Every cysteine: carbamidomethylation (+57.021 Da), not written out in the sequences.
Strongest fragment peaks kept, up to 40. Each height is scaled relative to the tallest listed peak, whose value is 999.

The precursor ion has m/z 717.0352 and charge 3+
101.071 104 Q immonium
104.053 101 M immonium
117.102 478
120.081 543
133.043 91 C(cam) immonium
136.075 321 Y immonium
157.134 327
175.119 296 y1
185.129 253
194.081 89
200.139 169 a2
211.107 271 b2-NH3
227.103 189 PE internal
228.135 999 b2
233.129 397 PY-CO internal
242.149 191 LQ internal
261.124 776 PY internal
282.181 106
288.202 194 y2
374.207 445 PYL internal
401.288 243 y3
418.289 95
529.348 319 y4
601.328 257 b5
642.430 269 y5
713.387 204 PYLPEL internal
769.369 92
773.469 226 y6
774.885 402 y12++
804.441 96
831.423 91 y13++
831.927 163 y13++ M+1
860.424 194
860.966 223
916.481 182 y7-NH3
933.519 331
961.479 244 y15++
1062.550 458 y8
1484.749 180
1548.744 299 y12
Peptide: VQPYLPELM[Oxidation]ECMLQLLR
P(correct): 0.99
Precursor error: +2.6 ppm; Share of listed intensity explained: 72%; Bond coverage: 10 of 16; Protein match: Importin-4 (IPO4, Q8TEX9); Location: 473-489; Measured neutral mass: 2148.084 Da; Order not shown by the fragments: V1-Q2, P3-Y4, P6-M9, E10-C11

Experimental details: Sample organism: Homo sapiens. Experimental condition: strain: Jurkat; extract: K-GG peptide immunoprecipitation; method: SILAC triple labelling (light/medium/heavy), basic reversed-phase fractionation; fraction: basic reversed-phase fraction 6. The peptides result from digestion with trypsin. The fragmentation method was HCD.